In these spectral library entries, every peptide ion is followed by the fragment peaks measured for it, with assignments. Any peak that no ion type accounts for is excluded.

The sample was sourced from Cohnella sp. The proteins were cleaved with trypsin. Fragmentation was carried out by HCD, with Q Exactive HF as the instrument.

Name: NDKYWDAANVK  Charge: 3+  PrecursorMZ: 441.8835
[129.103,999] <y1-H2O>
[130.086,321] <y1-NH3>
[136.076,548] <imm. Y>
[147.113,576] <y1>
[159.093,536] <imm. W>
[246.183,195] <y2>
[360.224,414] <y3>
[431.263,982] <y4>
[502.300,946] <y5>
[521.234,831] <b4>
[617.326,648] <y6>
[803.412,216] <y7>
Estimated probability: 99%

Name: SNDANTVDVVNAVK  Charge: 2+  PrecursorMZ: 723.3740
[129.103,999] <y1-H2O>
[130.087,300] <y1-NH3>
[147.113,442] <y1>
[202.083,267] <b2>
[317.111,381] <b3>
[388.146,145] <b4>
[431.262,131] <y4>
[530.334,120] <y5>
[744.430,360] <y7>
[843.499,242] <y8>
[944.544,195] <y9>
[1058.591,264] <y10>
[1129.634,121] <y11>
[1244.655,117] <y12>
Estimated probability: 90%

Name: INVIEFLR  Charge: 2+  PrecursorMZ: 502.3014
[120.082,62] <imm. F>
[175.120,195] <y1>
[186.124,119] <int. NV-CO>
[200.139,129] <a2>
[211.108,190] <b2-NH3>
[214.120,56] <int. NV>
[228.135,999] <b2>
[310.178,45] <b3-NH3>
[327.202,229] <b3>
[435.270,180] <y3>
[564.313,659] <y4>
[677.398,939] <y5>
[776.466,740] <y6>
[873.492,43] <y7-NH3>
[890.506,412] <y7>
Estimated probability: 99%

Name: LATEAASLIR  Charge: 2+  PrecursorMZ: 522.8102
[102.056,114] <imm. E>
[157.134,628] <a2>
[167.119,141] <b2-H2O>
[175.119,463] <y1>
[185.129,588] <b2>
[203.103,254] <int. TE-CO>
[213.087,109] <int. TE-H2O>
[231.098,325] <int. TE>
[286.177,125] <b3>
[302.135,119] <int. ATE>
[421.741,173] <y8-H2O++>
[457.260,273] <y9-H2O++>
[488.320,316] <y4>
[559.358,508] <y5>
[630.395,999] <y6>
[759.437,443] <y7>
[860.485,772] <y8>
[931.523,259] <y9>
Estimated probability: 99%

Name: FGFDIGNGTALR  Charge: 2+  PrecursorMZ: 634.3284
[120.081,963] <imm. F>
[157.134,60] <int. AL-CO>
[175.119,132] <y1>
[177.102,93] <a2>
[185.129,105] <int. AL>
[201.123,67] <int. DI-CO>
[205.097,204] <b2>
[229.118,48] <int. DI>
[263.103,74] <int. FD>
[320.124,122] <int. GFD>
[352.166,72] <b3>
[433.208,53] <int. GFDI>
[467.193,291] <b4>
[517.307,123] <y5>
[552.283,104] <y11-NH3++>
[631.352,160] <y6>
[671.349,68] <y7-NH3>
[688.374,999] <y7>
[801.457,278] <y8>
[916.484,362] <y9>
[1063.550,69] <y10>
[1120.577,144] <y11>
Estimated probability: 99%